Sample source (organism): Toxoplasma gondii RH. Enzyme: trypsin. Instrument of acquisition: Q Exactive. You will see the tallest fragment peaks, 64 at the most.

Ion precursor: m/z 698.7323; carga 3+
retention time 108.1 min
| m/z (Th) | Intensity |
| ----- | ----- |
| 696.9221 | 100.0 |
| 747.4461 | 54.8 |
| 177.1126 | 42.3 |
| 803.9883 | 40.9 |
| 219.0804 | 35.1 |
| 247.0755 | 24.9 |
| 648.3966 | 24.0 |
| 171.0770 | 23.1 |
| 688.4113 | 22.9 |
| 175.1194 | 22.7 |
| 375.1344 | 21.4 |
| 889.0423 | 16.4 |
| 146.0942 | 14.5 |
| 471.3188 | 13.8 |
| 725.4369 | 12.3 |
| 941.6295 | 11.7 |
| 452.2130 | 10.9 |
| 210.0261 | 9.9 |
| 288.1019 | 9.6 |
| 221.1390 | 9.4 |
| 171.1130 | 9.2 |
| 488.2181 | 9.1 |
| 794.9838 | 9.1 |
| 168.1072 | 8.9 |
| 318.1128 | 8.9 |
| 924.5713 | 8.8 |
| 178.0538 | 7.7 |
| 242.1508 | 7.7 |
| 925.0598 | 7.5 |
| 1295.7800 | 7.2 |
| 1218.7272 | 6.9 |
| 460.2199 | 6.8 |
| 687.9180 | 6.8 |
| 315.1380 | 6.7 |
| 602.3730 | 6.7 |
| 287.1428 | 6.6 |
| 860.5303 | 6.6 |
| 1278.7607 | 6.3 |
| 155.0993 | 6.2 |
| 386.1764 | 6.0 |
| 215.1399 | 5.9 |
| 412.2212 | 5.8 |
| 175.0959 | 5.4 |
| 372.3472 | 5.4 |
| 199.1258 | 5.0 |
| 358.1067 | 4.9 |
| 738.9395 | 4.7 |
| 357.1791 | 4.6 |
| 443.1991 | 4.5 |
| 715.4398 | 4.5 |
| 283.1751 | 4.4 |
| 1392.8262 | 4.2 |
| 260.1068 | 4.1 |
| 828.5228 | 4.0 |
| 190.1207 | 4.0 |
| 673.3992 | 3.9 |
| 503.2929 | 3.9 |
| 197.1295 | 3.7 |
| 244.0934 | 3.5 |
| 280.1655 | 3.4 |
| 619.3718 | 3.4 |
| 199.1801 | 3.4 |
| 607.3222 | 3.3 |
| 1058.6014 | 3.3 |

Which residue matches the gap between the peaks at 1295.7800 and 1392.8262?
It works out to 97.0462, which fits proline (P) (residue mass 97.0528).

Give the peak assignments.
- 175.1194: y1 +R
- 602.3730: y5
- 941.6295: y8 +LLI
- 471.3188: y8++
- 1295.7800: y12
- 648.3966: y12++
- 1392.8262: y13 +P
- 696.9221: y13++
- 747.4461: y14++ +T
- 803.9883: y15++ +L
- 860.5303: y16++ +L
- 889.0423: y17++ +G
- 247.0755: b2 +DM
- 318.1128: b3 +A
- 375.1344: b4 +G
- 488.2181: b5 +L
- 1278.7607: y12-NH3
- 687.9180: y13-H2O++
- 688.4113: y13-NH3++
- 738.9395: y14-NH3++
- 794.9838: y15-H2O++
- 219.0804: a2
- 171.1130: internal GL
- 197.1295: internal LT-H2O
- 215.1399: internal LT
- 242.1508: internal AGL
- 260.1068: internal MAG
- 452.2130: internal PPAAD

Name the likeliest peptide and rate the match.
DMAGLLTPPAADLLISALRR (99%)

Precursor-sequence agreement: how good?
The m/z should be 698.7295 in theory, so the error is +4.0 ppm.

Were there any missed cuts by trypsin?
1, located after R19.